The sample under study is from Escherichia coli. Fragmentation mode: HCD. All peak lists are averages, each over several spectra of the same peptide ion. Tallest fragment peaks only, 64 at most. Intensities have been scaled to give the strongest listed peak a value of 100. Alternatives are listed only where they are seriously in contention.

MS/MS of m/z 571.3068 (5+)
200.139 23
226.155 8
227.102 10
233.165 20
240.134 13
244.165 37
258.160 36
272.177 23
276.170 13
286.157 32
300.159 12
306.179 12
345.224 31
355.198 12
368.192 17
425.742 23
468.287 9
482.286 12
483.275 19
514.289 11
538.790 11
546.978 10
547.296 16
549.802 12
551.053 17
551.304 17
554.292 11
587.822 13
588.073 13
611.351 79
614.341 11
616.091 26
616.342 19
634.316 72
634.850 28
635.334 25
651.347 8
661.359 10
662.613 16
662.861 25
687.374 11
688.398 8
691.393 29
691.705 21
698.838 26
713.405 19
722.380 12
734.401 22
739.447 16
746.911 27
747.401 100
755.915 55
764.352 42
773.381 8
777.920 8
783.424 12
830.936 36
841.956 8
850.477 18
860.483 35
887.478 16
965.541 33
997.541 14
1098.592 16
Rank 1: EQQAMQVATRAKELGITHIISSDLGR
Confidence: 90%
Alternative assignments: none in contention
Molecular formula: C120H206N38O40S
Calculated monoisotopic mass: 2851.4974 Da
Matched intensity: 31%
Backbone bonds with an ion: 10 of 25
Source protein: Probable phosphoglycerate mutase GpmB (gpmB, P0A7A2)
Position in protein: 33-58
Protein's organism: Escherichia coli
Ion assignments:
| m/z | ion |
|---|---|
| 300.159 | ELG internal |
| 345.224 | y3 |
| 546.978 | y15+++ |
| 549.802 | y10++ |
| 634.316 | y6 |
| 634.850 | y12++ |
| 691.393 | y13++ |
| 746.911 | y14-H2O++ |
| 747.401 | y7 |
| 755.915 | y14++ |
| 860.483 | y8 |
| 997.541 | y9 |
| 1098.592 | y10 |